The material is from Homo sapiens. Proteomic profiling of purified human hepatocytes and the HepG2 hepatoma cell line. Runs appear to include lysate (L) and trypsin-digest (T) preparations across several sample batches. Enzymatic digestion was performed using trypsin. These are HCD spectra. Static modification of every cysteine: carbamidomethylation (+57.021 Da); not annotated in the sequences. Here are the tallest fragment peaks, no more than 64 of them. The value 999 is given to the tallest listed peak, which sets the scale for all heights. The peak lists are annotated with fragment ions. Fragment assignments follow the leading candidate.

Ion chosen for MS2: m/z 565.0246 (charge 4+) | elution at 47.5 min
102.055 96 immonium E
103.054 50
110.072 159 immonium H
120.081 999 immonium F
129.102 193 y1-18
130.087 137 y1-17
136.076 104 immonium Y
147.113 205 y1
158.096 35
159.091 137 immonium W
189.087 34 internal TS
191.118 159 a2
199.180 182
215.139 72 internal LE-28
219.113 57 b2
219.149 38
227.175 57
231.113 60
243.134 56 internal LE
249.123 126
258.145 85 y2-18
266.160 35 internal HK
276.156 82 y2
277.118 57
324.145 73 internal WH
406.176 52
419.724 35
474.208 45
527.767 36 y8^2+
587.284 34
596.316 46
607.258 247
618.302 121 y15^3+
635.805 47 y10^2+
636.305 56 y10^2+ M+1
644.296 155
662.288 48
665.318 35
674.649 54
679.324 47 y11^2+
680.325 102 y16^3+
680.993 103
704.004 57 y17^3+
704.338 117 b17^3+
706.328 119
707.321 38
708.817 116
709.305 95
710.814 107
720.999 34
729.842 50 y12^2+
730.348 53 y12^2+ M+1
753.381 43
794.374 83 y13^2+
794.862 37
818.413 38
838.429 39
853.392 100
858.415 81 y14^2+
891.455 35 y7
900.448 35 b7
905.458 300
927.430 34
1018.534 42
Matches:
  FAWHKETSSEYQSRMLEK (confidence 0.99)
Modified residues: none
Elemental formula: C100H149N27O31S
Theoretical neutral mass: 2256.0634 Da
Matched intensity: 58%
Source protein: Histamine N-methyltransferase (HNMT, P50135)
Residues: 113-130
Observed mass: 2256.069 Da
Stretches of unproven order: S9-E10, Q12-L16